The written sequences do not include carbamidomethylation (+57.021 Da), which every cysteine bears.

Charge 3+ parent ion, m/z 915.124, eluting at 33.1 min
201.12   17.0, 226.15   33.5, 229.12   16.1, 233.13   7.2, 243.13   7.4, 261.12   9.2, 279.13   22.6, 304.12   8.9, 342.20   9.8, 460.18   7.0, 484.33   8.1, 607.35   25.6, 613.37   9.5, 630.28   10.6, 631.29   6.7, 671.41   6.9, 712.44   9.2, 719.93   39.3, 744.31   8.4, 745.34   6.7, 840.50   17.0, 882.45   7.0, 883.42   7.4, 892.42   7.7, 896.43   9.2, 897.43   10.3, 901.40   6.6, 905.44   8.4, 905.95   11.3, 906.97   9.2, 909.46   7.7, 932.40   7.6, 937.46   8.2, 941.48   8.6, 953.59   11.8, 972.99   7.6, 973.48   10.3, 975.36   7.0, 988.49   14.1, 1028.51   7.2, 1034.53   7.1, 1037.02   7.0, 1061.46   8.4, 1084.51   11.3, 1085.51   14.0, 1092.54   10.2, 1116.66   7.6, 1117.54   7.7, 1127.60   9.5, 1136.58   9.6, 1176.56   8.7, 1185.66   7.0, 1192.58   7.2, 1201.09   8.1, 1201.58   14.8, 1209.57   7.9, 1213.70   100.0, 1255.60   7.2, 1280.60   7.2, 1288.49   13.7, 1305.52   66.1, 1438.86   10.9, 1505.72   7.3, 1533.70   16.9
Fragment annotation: 201.12 internal-VE-CO | 226.15 internal-PK | 229.12 internal-VE | 233.13 internal-PY-CO | 243.13 internal-EL | 261.12 internal-PY | 342.20 internal-VEL | 484.33 y4 | 607.35 y10²⁺ | 613.37 y5 | 671.41 y11²⁺ | 712.44 y6 | 719.93 y12²⁺ | 840.50 y7 | 909.46 prec-NH3³⁺ | 932.40 b8 | 953.59 y8 | 1061.46 b9 | 1213.70 y10 | 1288.49 b11-NH3 | 1305.52 b11 | 1438.86 y12
Best match: GSWCANKQEEDPKPYLQVELPVR
Confidence: probable, 90%
Molecular formula: C121H187N33O38S
Monoisotopic mass: 2742.3435 Da
Explained intensity: 53%
Bonds covered: 10 of 22
From protein: F5/8 type C domain-containing protein (pdam_00001591, A0A3M6U591)
Precursor neutral mass: 2742.350 Da
Order not fixed by the main ion series: G1-Q8, E10-D11, P14-Y15, L20-R23

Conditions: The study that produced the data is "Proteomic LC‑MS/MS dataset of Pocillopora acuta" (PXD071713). The specimen is from Pocillopora acuta. Sample conditions: material: whole larvae (pool of 10); time: stage 4 settler. The enzyme used for digestion was trypsin. Spectra from Q Exactive HF, fragmentation method HCD.